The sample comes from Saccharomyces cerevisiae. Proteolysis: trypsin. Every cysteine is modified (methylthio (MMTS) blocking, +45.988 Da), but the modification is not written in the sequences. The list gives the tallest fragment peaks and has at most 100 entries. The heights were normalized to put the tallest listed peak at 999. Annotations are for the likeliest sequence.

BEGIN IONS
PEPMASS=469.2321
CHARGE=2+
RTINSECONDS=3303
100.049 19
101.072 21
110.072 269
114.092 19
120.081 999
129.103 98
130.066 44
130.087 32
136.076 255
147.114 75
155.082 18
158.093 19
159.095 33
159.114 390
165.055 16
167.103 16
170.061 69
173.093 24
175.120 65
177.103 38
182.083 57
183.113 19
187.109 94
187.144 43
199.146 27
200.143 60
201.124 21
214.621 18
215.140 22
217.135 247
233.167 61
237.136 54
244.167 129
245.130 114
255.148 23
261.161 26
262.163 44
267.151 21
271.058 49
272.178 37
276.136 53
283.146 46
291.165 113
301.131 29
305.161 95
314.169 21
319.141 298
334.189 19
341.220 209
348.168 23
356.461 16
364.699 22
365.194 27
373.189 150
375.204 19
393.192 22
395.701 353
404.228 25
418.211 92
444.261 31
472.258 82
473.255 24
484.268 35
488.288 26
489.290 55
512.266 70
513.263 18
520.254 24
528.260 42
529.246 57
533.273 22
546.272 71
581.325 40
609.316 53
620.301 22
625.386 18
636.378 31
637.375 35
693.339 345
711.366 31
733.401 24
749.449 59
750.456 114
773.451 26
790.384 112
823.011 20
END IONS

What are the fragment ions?
y1 +Y 182.083
y2 +H 319.141
y3 +V 418.211
y4 +Q 546.272
y5 +F 693.339
y6 +P 790.384
y6²⁺ 395.701
b2 +FP 245.130
b4 +FQ 520.254
y2-H2O 301.131
y4-H2O 528.260
y4-NH3 529.246
a2 217.135
int. VH 237.136
int. FQ 276.136
int. QVH 365.194
int. PFQ 373.189
int. FQV 375.204
int. PFQV 472.258
int. FQVH 512.266
int. PFQVH 609.316
imm(Q) 101.072
imm(H) 110.072
imm(F) 120.081
imm(Y) 136.076

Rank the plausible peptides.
{"FPFQVHY": "firm, 99%"}

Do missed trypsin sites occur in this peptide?
The peptide contains none.

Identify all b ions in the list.
b2 and b4.

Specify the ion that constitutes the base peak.
m/z 120.081 is labelled imm(F), which refers to the immonium ion of phenylalanine.